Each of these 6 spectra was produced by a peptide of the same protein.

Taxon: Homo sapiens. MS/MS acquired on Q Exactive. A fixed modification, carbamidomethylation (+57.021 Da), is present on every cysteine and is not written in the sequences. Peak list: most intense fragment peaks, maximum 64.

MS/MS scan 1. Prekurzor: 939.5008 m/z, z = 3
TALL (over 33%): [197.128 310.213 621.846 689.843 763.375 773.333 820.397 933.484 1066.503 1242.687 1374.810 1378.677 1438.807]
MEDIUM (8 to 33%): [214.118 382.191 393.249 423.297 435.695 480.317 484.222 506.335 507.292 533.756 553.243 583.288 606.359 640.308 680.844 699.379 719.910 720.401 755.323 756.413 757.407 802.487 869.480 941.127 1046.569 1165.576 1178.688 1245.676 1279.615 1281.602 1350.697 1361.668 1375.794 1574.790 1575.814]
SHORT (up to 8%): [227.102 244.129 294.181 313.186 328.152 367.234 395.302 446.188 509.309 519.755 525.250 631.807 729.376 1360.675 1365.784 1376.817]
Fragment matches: y_5 (553.24); y_7 +PI (763.38); y_7++ (382.19); y_8 +G (820.40); y_9 +I (933.48); y_10 +L (1046.57); y_12 +PV (1242.69); y_12++ (621.85); y_14 +PV (1438.81); y_14++ (719.91); b_4 (446.19); b_7 +PET (773.33); b_8++ +P (435.70); b_9++ +P (484.22); b_10 +V (1066.50); b_10++ (533.76); b_11 +V (1165.58); b_11++ (583.29); b_12 +N (1279.62); b_12++ (640.31); b_13 +V (1378.68); b_13++ (689.84); b_15 +PV (1574.79); y_7-CH4SO (699.38); y_9-CH4SO (869.48); y_12-CH4SO (1178.69); y_14-CH4SO (1374.81); b_7-H2O (755.32); b_12-NH3++ (631.81); b_13-H2O (1360.68); b_13-NH3 (1361.67); b_13-H2O++ (680.84); b_14-H2O++ (729.38); a_13 (1350.70); internal-PV (197.13); internal-VN (214.12); internal-PE (227.10); internal-DK (244.13); internal-PPV (294.18); internal-PVL (310.21); internal-VVN (313.19); internal-PET (328.15); internal-PPVV (393.25); internal-PVLI (423.30); internal-PVLIG (480.32); internal-PVPVL (506.34); internal-PPVVN (507.29); internal-PVVNV (509.31); internal-PPVVNV (606.36); y_14++ iso1 (720.40); y_14-CH4SO iso1 (1375.79); y_14-CH4SO iso2 (1376.82); b_15 iso1 (1575.81)
Rank 1: DSDKPETPPVVNVPVPVLIGPISGM(+15.99)SR
Match confidence: near certain

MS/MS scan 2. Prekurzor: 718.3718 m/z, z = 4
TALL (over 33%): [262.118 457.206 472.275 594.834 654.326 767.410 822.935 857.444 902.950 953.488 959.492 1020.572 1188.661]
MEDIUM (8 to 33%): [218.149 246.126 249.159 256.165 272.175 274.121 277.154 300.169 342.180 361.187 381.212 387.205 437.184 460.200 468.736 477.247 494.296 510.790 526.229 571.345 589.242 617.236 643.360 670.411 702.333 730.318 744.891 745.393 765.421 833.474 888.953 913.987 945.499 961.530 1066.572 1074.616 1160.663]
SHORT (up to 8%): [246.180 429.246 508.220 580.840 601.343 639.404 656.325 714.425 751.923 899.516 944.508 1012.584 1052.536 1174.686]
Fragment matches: y_2 +AK (218.15); y_3 +Y (381.21); y_4 +L (494.30); y_5 +C (654.33); y_6 +L (767.41); y_7 +W (953.49); y_7++ (477.25); y_8 +L (1066.57); b_3 +GVV (256.17); b_9 (1020.57); b_9++ (510.79); b_11 +PA (1188.66); b_11++ (594.83); b_12++ +P (643.36); b_12+++ (429.25); b_14++ +PF (765.42); b_15++ +D (822.94); b_16++ +C (902.95); b_17++ +L (959.49); b_18++ +W (1052.54); y_7-NH3++ (468.74); a_11 (1160.66); internal-CL-CO (246.13); internal-LY-CO (249.16); internal-LW-CO (272.18); internal-CL (274.12); internal-LY (277.15); internal-LW (300.17); internal-PPF (342.18); internal-LCL (387.21); internal-CLY (437.18); internal-PPFD (457.21); internal-CLW (460.20); internal-CLYA (508.22); internal-PPFDC (617.24); internal-PPFDCL (730.32)
Rank 1: GVVLNRPFHPAPPFDCLWLCLYAK
Match confidence: near certain

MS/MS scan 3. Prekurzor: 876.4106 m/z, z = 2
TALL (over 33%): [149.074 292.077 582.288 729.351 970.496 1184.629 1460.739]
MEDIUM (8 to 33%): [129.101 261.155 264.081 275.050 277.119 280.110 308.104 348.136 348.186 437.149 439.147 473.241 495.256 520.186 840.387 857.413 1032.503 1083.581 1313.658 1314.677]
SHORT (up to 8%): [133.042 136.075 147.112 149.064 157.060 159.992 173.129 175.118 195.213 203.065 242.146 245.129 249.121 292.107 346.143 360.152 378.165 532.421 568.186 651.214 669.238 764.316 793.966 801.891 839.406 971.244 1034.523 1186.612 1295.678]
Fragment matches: y_1 +K (147.11); y_2 +N (261.16); y_3 +S (348.19); y_4 +F (495.26); y_5 +S (582.29); y_6 +F (729.35); y_7 +Q (857.41); y_8 +L (970.50); y_9 +L (1083.58); y_10 +T (1184.63); y_12 +FE (1460.74); b_2 +MC (292.08); b_3 +F (439.15); b_4 +E (568.19); b_5 +T (669.24); y_1-H2O (129.10); y_7-H2O (839.41); y_7-NH3 (840.39); y_13-H2O++ (801.89); b_6-H2O (764.32); a_2 (264.08); internal-LQ (242.15); internal-FE-CO (249.12); internal-FE (277.12); internal-CF-CO (280.11); internal-CF (308.10); internal-FET-H2O (360.15); internal-FET (378.17); internal-CFE (437.15); imm(C(cam)) (133.04)
Rank 1: MCFETLLQFSFSNK
Match confidence: near certain

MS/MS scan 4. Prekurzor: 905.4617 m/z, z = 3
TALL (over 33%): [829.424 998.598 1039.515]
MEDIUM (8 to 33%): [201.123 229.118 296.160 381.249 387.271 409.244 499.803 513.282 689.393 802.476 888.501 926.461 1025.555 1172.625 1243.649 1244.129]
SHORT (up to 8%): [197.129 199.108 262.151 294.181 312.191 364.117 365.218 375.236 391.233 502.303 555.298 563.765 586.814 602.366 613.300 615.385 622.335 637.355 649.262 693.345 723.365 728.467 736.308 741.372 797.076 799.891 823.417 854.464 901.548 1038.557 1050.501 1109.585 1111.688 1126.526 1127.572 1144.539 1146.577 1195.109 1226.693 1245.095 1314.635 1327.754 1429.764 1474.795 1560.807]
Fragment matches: y_3 +LVR (387.27); y_4 +D (502.30); y_5 +L (615.39); y_6 +L (728.47); y_7 +C (888.50); y_8 +H (1025.56); y_8++ (513.28); y_9 +F (1172.63); y_9++ (586.81); y_10++ +A (622.34); y_12 +SV (1429.76); y_13 +M (1560.81); y_16++ +GYA (926.46); y_18++ +PE (1039.52); y_20++ +TI (1146.58); y_21++ +P (1195.11); y_21+++ (797.08); y_22+++ +P (829.42); b_2 +VE (229.12); b_6 (637.36); b_19++ (1050.50); a_2 (201.12); internal-PTI-H2O (294.18); internal-PPT (296.16); internal-PTI (312.19); internal-PPTI (409.24); internal-PEGYAM (649.26)
Rank 1: VEPPTIPEGYAMSVAFHCLLDLVR
Match confidence: near certain

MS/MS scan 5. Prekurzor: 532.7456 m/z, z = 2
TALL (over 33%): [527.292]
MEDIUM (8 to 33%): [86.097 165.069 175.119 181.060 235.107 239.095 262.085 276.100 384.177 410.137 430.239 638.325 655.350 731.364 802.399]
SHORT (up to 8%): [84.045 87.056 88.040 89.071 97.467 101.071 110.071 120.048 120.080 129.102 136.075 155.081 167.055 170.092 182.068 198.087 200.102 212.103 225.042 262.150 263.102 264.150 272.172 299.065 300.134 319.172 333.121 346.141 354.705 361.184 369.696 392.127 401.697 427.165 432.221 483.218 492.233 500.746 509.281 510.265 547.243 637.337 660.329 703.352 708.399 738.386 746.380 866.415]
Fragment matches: y_1 +R (175.12); y_2 +S (262.15); y_4 +PA (430.24); y_5 +P (527.29); y_5++ (264.15); y_6 +Q (655.35); y_7++ +M(+15.99) (401.70); b_2 +DF (263.10); b_3 +M(+15.99) (410.14); y_5-H2O (509.28); y_5-NH3 (510.27); y_6-H2O (637.34); y_6-NH3 (638.33); y_6-H2O++ (319.17); y_7-CH4SO (738.39); y_7-CH4SO++ (369.70); b_3-CH4SO (346.14); b_3-H2O (392.13); a_1 (88.04); a_2 (235.11); prec-CH4SO++ (500.75); internal-M(+15.99)Q (276.10); imm(Q-NH3) (84.05); imm(Q) (101.07); imm(F) (120.08)
Rank 1: DFM(+15.99)QPPASR
Match confidence: near certain

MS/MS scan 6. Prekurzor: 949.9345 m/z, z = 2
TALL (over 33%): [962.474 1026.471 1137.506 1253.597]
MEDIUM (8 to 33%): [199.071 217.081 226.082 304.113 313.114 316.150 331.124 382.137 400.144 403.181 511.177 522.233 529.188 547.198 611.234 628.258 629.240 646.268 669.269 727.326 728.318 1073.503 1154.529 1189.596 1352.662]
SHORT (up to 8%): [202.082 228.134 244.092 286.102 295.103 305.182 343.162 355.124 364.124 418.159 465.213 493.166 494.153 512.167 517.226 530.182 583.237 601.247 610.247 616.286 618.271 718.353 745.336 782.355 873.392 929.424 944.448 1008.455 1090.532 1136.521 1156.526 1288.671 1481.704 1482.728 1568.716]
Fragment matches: y_3 +GTK (305.18); y_4 +C (465.21); y_5 +G (522.23); y_6 +M(+15.99) (669.27); y_7 +L (782.36); y_8 +F (929.42); y_9 +P (1026.47); y_10 +Q (1154.53); y_11 +V (1253.60); y_12 +V (1352.66); y_13 +E (1481.70); b_2 +EN (244.09); b_3 +S (331.12); b_4 +S (418.16); b_5 +E (547.20); b_6 +V (646.27); b_7 +V (745.34); b_8 +Q (873.39); y_7-CH4SO (718.35); y_9-CH4SO (962.47); y_9-H2O (1008.46); y_10-CH4SO (1090.53); y_10-H2O (1136.52); y_10-NH3 (1137.51); y_11-CH4SO (1189.60); y_12-CH4SO (1288.67); b_2-H2O (226.08); b_3-H2O (313.11); b_4-H2O (400.14); b_5-H2O (529.19); b_6-H2O (628.26); b_6-NH3 (629.24); b_7-H2O (727.33); a_6 (618.27); internal-SE-H2O (199.07); internal-NS (202.08); internal-SE (217.08); internal-VQ (228.13); internal-SSE-H2O (286.10); internal-SSE (304.11); internal-SEV (316.15); internal-SSEV (403.18); b_5-H2O iso1 (530.18); y_13 iso1 (1482.73)
Rank 1: ENSSEVVQPFLM(+15.99)GCGTK
Match confidence: near certain

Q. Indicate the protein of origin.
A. Protein MON2 homolog (MON2, Q7Z3U7).